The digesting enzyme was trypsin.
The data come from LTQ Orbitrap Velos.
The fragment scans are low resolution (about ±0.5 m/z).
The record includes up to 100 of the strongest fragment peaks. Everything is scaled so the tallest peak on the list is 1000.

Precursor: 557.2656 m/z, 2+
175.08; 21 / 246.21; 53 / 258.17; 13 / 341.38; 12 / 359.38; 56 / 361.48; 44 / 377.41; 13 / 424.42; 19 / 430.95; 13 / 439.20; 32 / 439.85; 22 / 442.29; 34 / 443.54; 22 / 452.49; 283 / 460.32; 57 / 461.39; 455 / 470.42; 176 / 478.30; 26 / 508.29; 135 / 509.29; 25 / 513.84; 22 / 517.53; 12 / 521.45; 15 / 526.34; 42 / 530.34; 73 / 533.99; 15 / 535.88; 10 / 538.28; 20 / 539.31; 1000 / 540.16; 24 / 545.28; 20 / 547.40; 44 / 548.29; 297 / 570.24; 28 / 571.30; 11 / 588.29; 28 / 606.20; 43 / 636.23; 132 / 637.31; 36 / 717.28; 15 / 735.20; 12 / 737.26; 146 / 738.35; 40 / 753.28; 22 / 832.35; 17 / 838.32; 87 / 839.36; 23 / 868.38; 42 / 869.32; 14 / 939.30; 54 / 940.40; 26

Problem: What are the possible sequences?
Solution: SSTTTQFDAR, probable

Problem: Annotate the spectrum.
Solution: y(2)+ at 246.21 | b(5)-H2O+ at 460.32 | y(8)-H2O++ at 461.39 | y(8)++ at 470.42 | b(5)+ at 478.30 | y(4)+ at 508.29 | y(4)+ 13C at 509.29 | y(9)++ at 513.84 | precursor-H2O++ at 548.29 | b(6)-H2O+ at 588.29 | b(6)+ at 606.20 | y(5)+ at 636.23 | y(5)+ 13C at 637.31 | y(6)+ at 737.26 | y(6)+ 13C at 738.35 | b(7)+ at 753.28 | y(7)+ at 838.32 | y(7)+ 13C at 839.36 | b(8)+ at 868.38 | b(8)+ 13C at 869.32